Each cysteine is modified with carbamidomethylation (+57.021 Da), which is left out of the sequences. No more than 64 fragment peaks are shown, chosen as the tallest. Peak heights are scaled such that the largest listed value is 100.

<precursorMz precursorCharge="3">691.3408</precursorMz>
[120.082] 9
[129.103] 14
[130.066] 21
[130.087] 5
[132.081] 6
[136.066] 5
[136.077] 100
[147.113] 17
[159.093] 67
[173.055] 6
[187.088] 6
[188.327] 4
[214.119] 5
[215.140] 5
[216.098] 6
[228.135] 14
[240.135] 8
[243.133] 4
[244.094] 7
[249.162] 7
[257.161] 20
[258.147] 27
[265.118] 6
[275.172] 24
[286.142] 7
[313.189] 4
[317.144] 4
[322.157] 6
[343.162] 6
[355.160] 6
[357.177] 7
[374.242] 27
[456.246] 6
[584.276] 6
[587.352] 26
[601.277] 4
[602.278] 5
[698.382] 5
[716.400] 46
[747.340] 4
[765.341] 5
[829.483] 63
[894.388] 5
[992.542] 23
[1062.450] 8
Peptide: DGLSQTYEWYLENVVQK (0.99)
Formula: C94H138N22O31; Theoretical neutral mass: 2070.9898 Da; Mass error: +5.2 ppm; Bond coverage: 12 of 16; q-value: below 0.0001; Observed mass: 2071.001 Da; Stretches of unproven order: D1-G2, S4-T6, N13-V14
Fragment assignments:
y1-H2O	129.10
y1-NH3	130.09
immonium Y	136.08
y1	147.11
immonium W	159.09
b2	173.06
internal NV	214.12
internal LE-CO	215.14
internal SQ	216.10
internal VQ	228.14
internal LE	243.13
internal EN	244.09
y2-H2O	257.16
a3	258.15
internal TY	265.12
y2	275.17
b3	286.14
internal NVV	313.19
internal SQT	317.14
internal ENV	343.16
b4-H2O	355.16
internal LEN	357.18
y3	374.24
internal LENV	456.25
b6-H2O	584.28
y5	587.35
b6	602.28
y6-H2O	698.38
y6	716.40
b7-H2O	747.34
b7	765.34
y7	829.48
b8	894.39
y8	992.54
b9-H2O	1062.45

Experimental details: Organism of origin: Arabidopsis thaliana. The sample: strain: Col-0; genotype: wild type; material: seedlings (cotyledons); treatment: lincomycin; time: 6 days after sowing; extract: soluble protein fraction. The proteins had been digested by trypsin. Note that the instrument was Q Exactive.